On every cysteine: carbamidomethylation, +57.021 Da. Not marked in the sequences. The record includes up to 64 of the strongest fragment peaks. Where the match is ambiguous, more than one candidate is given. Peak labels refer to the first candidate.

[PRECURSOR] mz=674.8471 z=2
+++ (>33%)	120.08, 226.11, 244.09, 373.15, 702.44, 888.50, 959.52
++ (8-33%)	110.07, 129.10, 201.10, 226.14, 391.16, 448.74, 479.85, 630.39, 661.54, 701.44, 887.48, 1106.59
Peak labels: 120.08 (imm(F)), 244.09 (b2), 373.15 (b3-H2O), 391.16 (b3), 630.39 (y5), 701.44 (y6), 887.48 (y8)
Likeliest peptide: ENFAGEATLQRI
Confidence: probable, 90%
Close rivals: nothing close
Elemental formula: C58H93N17O20
Theoretical neutral mass: 1347.6783 Da
Error: +1.0 ppm
Explained intensity: 42%
Backbone bonds with an ion: 5 of 11
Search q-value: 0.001
Protein: Apolipoprotein B-100 (APOB, P04114)
Location: 3548-3559
Measured neutral mass: 1347.680 Da
Termini: one end was not made by the enzyme
Residues the ladder does not order: E1-N2, G5-E6, T8-I12

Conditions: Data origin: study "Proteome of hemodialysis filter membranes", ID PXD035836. The sample is from Homo sapiens. Sample conditions: material: hemodialysis membrane eluate; clinical group: end stage renal disease; treatment: hemodialysis; extract: chaotropic buffer elution; time: day 5; method: Orbitrap Exploris 480 with FAIMS. Enzyme used for proteolysis: trypsin. The fragmentation method was HCD.